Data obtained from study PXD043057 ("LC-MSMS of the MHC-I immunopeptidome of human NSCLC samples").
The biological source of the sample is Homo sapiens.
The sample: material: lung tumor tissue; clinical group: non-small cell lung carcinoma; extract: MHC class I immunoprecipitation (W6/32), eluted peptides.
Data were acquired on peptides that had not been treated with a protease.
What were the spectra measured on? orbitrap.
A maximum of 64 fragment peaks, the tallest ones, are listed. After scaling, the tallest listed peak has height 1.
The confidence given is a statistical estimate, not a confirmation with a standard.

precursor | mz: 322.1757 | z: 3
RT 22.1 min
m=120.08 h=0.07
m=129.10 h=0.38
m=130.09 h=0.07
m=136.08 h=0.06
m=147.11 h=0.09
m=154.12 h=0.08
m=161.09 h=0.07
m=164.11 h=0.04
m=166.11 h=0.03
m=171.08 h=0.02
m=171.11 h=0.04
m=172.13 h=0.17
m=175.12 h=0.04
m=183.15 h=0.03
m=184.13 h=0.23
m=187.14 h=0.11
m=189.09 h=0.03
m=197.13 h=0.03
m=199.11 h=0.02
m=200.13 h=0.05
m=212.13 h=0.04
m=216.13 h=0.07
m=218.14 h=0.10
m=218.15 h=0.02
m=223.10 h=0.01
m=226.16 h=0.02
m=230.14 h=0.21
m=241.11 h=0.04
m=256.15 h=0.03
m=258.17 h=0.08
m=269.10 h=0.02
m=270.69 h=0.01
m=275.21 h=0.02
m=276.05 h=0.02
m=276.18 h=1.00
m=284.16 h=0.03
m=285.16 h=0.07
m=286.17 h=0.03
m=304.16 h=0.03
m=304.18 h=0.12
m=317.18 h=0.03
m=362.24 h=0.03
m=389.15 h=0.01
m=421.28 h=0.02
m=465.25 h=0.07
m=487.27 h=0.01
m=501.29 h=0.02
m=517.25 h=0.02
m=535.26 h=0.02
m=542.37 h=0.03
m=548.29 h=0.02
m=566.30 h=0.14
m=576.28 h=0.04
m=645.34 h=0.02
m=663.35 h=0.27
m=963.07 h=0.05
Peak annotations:
* 147.11 = y1+
* 275.21 = y2+
* 362.24 = y3+
* 465.25 = y4+
* 566.30 = y5+
* 663.35 = y6+
* 189.09 = b2+
* 129.10 = y1-H2O+
* 130.09 = y1-NH3+
* 548.29 = y5-H2O+
* 645.34 = y6-H2O+
* 171.08 = b2-H2O+
* 284.16 = b3-H2O+
* 161.09 = a2+
Best match: STLPTCSKK, firm, 99%
Mods: none
Chemical formula: C40H73N11O14S
Calculated mass: 963.5059 Da
Mass error: -0.7 ppm
Intensity explained: 28%
Bond coverage: 7 of 8
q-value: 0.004
Protein: Nucleolar protein 58 (NOP58, Q9Y2X3)
Position in protein: 434-442
Protein's organism: Homo sapiens
Observed mass: 963.505 Da
Residues whose order the peaks leave open: S1-T2